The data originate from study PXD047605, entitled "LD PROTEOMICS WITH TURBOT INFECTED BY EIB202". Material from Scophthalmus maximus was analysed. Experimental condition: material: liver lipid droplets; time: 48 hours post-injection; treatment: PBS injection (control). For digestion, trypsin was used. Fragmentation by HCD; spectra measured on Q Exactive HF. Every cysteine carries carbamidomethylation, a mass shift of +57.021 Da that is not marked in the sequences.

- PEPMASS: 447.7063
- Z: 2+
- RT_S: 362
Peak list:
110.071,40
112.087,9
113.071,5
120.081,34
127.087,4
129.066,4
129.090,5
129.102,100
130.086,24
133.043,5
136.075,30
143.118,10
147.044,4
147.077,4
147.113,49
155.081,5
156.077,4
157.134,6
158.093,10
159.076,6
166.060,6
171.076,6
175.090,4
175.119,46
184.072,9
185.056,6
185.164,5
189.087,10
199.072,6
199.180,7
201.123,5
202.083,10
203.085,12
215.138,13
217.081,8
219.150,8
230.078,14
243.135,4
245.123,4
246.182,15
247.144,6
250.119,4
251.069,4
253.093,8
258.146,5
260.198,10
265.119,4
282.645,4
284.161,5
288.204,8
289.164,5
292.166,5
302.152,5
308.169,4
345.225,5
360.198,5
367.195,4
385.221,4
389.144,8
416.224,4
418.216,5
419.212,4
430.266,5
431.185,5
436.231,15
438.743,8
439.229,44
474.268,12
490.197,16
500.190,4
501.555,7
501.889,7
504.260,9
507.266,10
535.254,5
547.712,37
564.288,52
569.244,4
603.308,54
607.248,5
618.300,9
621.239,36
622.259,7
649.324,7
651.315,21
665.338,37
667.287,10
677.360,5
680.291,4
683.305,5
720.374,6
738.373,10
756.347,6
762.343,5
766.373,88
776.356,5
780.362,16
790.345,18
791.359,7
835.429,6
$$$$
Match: NDTGAFNR
Assignment confidence: high
PTMs: none
Mass error: -1.2 ppm
Cleavages seen: 7 of 7
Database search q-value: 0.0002
Precursor neutral mass: 893.398 Da
Residues whose order the peaks leave open: none
Fragment matches: 112.087 = immonium R-NH3 | 120.081 = immonium F | 158.093 = y1-NH3 | 175.119 = y1 | 202.083 = a2 | 230.078 = b2 | 282.645 = y5^2 | 289.164 = y2 | 419.212 = y3-NH3 | 436.231 = y3 | 507.266 = y4 | 564.288 = y5 | 665.338 = y6 | 762.343 = y7-H2O | 780.362 = y7
Probably mixed in: KYEEVAR/2 at m/z 447.74, with 292.166 = b2 | 345.225 = y3 | 474.268 = y4 | 603.308 = y5 | 649.324 = b5 | 766.373 = y6